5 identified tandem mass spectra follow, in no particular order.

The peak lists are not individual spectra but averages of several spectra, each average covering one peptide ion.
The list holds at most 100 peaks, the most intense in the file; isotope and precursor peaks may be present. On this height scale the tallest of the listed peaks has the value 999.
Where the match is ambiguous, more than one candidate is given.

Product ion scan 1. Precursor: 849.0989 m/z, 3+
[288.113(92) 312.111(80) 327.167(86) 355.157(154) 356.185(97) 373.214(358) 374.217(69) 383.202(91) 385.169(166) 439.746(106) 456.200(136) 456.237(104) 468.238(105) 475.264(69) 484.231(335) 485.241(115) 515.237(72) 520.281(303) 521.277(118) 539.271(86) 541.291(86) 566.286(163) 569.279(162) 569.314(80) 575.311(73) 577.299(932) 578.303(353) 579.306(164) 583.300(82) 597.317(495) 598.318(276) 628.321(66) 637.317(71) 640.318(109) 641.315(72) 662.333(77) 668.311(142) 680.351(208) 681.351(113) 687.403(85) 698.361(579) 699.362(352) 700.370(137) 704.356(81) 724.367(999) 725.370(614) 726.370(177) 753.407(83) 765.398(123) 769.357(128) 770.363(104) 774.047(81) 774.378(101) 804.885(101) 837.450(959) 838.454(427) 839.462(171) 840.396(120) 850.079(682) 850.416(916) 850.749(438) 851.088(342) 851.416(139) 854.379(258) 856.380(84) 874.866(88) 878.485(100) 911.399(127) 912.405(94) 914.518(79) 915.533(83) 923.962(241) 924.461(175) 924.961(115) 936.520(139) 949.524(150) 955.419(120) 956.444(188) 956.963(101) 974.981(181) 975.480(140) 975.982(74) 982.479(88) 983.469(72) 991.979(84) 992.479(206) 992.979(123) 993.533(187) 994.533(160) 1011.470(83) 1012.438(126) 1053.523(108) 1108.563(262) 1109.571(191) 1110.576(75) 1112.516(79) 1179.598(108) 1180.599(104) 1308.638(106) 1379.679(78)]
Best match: TDAPVITPQ(deam)ELAEADGVLFGFPTR (prob. 99%)
Residues whose order the peaks leave open: T1-A3, P8-L11, P22-R24
Fragment ions:
288.113 → b3
356.185 → y3-NH3
373.214 → y3
374.217 → y3 13C
385.169 → b4
456.237 → a5
484.231 → b5
485.241 → b5 13C
520.281 → y4
521.277 → y4 13C
569.314 → a6
577.299 → y5
578.303 → y5 13C
579.306 → y5 13C2
597.317 → b6
598.318 → b6 13C
680.351 → b7-H2O
681.351 → b7-H2O 13C
698.361 → b7
699.362 → b7 13C
700.370 → b7 13C2
724.367 → y6
725.370 → y6 13C
726.370 → y6 13C2
837.450 → y7
838.454 → y7 13C
839.462 → y7 13C2
936.520 → y8
974.981 → y18++
975.480 → y18++ 13C
975.982 → y18++ 13C2
993.533 → y9
994.533 → y9 13C
1108.563 → y10
1109.571 → y10 13C
1110.576 → y10 13C2
1179.598 → y11
1180.599 → y11 13C
1308.638 → y12
1379.679 → y13

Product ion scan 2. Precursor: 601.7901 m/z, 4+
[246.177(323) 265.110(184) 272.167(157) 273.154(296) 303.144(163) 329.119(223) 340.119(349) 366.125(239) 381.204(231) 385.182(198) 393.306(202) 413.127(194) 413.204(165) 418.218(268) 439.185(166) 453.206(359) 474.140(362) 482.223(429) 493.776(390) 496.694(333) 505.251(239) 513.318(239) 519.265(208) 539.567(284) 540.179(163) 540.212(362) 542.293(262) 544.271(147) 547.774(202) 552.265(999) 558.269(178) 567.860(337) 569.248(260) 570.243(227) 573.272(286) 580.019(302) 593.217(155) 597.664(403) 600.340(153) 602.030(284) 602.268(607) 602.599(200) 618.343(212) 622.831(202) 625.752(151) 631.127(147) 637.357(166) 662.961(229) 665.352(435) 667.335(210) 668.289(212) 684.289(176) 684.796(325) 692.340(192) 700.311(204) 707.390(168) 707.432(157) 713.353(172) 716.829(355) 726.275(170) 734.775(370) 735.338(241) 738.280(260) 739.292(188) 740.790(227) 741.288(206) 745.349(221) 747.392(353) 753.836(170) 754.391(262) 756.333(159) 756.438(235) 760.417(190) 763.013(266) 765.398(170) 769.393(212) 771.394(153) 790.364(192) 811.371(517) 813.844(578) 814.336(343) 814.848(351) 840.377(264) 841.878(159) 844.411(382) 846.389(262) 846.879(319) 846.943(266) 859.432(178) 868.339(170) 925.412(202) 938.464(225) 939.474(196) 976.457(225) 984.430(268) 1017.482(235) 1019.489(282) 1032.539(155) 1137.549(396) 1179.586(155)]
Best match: SHDIVLLC(cam)VDC(cam)HEIAHSAAEK (prob. 99%)
Residues whose order the peaks leave open: H2-D3, D10-I14, A15-H16, A18-K21
Fragment ions:
340.119 → b3
418.218 → y4
453.206 → b4
505.251 → y5
519.265 → b9++
540.212 → internal C(cam)HEI
552.265 → b5
580.019 → y20++++
637.357 → a6
662.961 → b17+++
665.352 → b6
684.289 → y12++
713.353 → y7
760.417 → b7-H2O
813.844 → y14++
814.336 → y14++ 13C
814.848 → y14++ 13C2
846.389 → b14++
846.879 → b14++ 13C
938.464 → b8
939.474 → b8 13C
976.457 → y17++
1019.489 → b9-H2O

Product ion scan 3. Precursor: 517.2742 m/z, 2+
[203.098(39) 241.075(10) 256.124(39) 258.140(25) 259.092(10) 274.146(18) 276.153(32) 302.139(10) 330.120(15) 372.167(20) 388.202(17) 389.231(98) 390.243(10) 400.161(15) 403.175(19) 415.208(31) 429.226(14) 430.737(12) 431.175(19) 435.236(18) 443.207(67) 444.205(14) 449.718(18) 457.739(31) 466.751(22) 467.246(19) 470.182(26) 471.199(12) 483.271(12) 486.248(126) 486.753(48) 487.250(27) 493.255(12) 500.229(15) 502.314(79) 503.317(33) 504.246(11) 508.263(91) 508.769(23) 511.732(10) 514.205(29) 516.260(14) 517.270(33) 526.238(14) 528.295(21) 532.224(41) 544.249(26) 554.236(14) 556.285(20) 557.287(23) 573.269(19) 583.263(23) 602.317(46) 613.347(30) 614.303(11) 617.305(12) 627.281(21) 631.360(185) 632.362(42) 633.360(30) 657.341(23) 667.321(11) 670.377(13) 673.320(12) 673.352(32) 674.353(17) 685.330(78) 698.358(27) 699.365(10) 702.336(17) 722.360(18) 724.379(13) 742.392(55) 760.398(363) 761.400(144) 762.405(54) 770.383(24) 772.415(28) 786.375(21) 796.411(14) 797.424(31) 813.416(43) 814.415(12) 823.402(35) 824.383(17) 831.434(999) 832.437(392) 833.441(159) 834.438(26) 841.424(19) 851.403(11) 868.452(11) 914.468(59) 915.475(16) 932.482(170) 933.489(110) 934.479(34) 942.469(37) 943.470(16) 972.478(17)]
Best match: TTAEELLEK (prob. 99%)
Residues whose order the peaks leave open: E8-K9
Fragment ions:
203.098 → b2
241.075 → internal EE-H2O
256.124 → b3-H2O
258.140 → y2-H2O
259.092 → internal EE
274.146 → b3
276.153 → y2
330.120 → internal AEE
372.167 → internal EEL
389.231 → y3
403.175 → b4
431.175 → internal TAEE
443.207 → internal AEEL
444.205 → internal AEEL 13C
457.739 → y8-H2O++
466.751 → y8++
467.246 → y8++ 13C
502.314 → y4
503.317 → y4 13C
508.263 → precursor-H2O++
508.769 → precursor-H2O++ 13C
514.205 → b5-H2O
517.270 → precursor++
532.224 → b5
613.347 → y5-H2O
627.281 → b6-H2O
631.360 → y5
632.362 → y5 13C
633.360 → y5 13C2
742.392 → y6-H2O
760.398 → y6
761.400 → y6 13C
762.405 → y6 13C2
813.416 → y7-H2O
814.415 → y7-H2O 13C
831.434 → y7
832.437 → y7 13C
833.441 → y7 13C2
834.438 → y7 13C3
914.468 → y8-H2O
915.475 → y8-H2O 13C
932.482 → y8
933.489 → y8 13C
934.479 → y8 13C2

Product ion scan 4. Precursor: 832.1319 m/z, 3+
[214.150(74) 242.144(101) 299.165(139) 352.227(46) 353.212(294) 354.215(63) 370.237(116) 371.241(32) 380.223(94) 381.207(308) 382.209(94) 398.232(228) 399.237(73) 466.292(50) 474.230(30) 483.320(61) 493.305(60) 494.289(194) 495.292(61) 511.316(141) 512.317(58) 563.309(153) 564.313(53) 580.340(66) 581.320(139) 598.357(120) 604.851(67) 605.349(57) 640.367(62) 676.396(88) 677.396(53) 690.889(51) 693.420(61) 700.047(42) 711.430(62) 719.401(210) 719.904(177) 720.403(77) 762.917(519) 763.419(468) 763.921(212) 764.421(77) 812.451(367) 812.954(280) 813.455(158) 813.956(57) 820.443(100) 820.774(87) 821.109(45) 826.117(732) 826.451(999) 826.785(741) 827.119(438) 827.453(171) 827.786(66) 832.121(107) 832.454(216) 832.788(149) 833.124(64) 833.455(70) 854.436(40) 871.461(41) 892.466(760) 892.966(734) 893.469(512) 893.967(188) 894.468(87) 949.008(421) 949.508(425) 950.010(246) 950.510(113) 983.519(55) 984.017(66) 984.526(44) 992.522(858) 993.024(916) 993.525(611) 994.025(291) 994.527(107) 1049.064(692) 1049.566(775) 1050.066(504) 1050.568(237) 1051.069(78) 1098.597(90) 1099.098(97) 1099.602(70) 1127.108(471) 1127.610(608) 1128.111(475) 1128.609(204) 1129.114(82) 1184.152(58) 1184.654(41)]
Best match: QLGVLSLC(cam)VSGTAPLASLEGLRPR (prob. 99%)
Residues whose order the peaks leave open: Q1-L2, P14-R24
Fragment ions:
214.150 → a2
242.144 → b2
299.165 → b3
353.212 → internal APLA
354.215 → internal APLA 13C
370.237 → a4
371.241 → a4 13C
380.223 → b4-H2O
381.207 → b4-NH3
382.209 → b4-NH3 13C
398.232 → b4
399.237 → b4 13C
474.230 → internal LSLC(cam)
483.320 → a5
493.305 → b5-H2O
494.289 → b5-NH3
495.292 → b5-NH3 13C
511.316 → b5
512.317 → b5 13C
580.340 → b6-H2O
581.320 → b6-NH3
604.851 → y11++
605.349 → y11++ 13C
640.367 → y12++
690.889 → y13++
693.420 → b7-H2O
711.430 → b7
719.401 → y14++
719.904 → y14++ 13C
720.403 → y14++ 13C2
762.917 → y15++
763.419 → y15++ 13C
763.921 → y15++ 13C2
764.421 → y15++ 13C3
812.451 → y16++
812.954 → y16++ 13C
813.455 → y16++ 13C2
813.956 → y16++ 13C3
826.117 → precursor-H2O+++
826.451 → precursor-H2O+++ 13C
826.785 → precursor-H2O+++ 13C2
827.119 → precursor-H2O+++ 13C3
832.121 → precursor+++
832.454 → precursor+++ 13C
832.788 → precursor+++ 13C2
833.124 → precursor+++ 13C3
854.436 → b8-NH3
871.461 → b8
892.466 → y17++
892.966 → y17++ 13C
893.469 → y17++ 13C2
893.967 → y17++ 13C3
949.008 → y18++
949.508 → y18++ 13C
950.010 → y18++ 13C2
950.510 → y18++ 13C3
983.519 → y19-H2O++
984.017 → y19-H2O++ 13C
984.526 → y19-H2O++ 13C2
992.522 → y19++
993.024 → y19++ 13C
993.525 → y19++ 13C2
994.025 → y19++ 13C3
1049.064 → y20++
1049.566 → y20++ 13C
1050.066 → y20++ 13C2
1050.568 → y20++ 13C3
1098.597 → y21++
1099.098 → y21++ 13C
1099.602 → y21++ 13C2
1127.108 → y22++
1127.610 → y22++ 13C
1128.111 → y22++ 13C2
1128.609 → y22++ 13C3

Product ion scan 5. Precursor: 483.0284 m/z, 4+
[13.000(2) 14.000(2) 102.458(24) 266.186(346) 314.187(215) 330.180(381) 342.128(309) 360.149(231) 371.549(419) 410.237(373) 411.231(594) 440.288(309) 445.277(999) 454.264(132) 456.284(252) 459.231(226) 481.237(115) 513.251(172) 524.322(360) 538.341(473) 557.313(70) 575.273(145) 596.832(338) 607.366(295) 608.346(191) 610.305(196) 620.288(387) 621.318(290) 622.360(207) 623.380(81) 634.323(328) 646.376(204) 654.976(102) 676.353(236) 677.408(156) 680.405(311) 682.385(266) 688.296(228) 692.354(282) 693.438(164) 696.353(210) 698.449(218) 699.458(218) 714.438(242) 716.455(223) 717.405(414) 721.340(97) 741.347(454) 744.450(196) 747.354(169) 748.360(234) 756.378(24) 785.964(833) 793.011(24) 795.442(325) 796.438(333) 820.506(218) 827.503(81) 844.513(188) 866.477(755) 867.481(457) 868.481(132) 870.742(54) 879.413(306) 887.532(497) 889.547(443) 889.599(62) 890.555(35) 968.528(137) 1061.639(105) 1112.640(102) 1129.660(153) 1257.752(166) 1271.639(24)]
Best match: SGGGTPSKPVATPVRPPPVK (prob. 90%)
Residues whose order the peaks leave open: S1-T5, P6-K8, P9-V10, A11-T12, P13-V14, R15-P16, P17-K20
Fragment ions:
342.128 → b5-H2O
360.149 → b5
440.288 → y4
445.277 → y8++
610.305 → b14-NH3++
693.438 → y6
827.503 → y16-NH3++
889.547 → y8
890.555 → y8 13C
1061.639 → y10
1257.752 → y12

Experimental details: Organism: Zea mays. Frag. method: CID.